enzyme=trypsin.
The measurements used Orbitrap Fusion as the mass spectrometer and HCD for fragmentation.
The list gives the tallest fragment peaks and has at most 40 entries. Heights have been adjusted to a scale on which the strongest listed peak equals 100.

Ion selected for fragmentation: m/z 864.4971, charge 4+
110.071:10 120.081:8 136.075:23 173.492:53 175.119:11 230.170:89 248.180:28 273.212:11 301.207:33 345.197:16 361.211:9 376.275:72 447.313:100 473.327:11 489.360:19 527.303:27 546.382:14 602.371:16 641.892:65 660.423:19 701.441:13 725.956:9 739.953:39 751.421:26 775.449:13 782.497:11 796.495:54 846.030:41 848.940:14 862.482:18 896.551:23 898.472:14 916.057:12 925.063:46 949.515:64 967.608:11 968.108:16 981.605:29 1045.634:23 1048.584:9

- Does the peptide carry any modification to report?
  Yes; a TMT 6/10/11-plex tag on the N-terminus, a TMT 6/10/11-plex tag on K8 and a TMT 6/10/11-plex tag on K27.

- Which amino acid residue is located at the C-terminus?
  Lysine (K)

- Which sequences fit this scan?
  [TMT6plex]-APEPISTK[TMT6plex]PVIVTGLQDTTVSSDNVAK[TMT6plex]
How sure: very high
Other contenders: none in contention

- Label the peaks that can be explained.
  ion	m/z
cleaved tag	230.170
a1	273.212
b1	301.207
y1	376.275
y2	447.313
b3	527.303
y3	546.382
b8++	641.892
y4	660.423
b10++	739.953
y5	775.449
b11++	796.495
b12++	846.030
y6	862.482
b13++	896.551
b14-H2O++	916.057
b14++	925.063
y7	949.515
b15++	981.605
b16++	1045.634
y8	1048.584

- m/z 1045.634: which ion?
  m/z 1045.634 is b16++: the first 16 residues (APEPISTKPVIVTGLQ), charge 2+.

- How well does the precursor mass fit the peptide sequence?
  By calculation the m/z is 864.4958, which means an error of +1.6 ppm.

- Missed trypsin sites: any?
  There are none.

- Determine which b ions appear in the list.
  b1, b3, b8, b10, b11, b12, b13, b14, b15 and b16.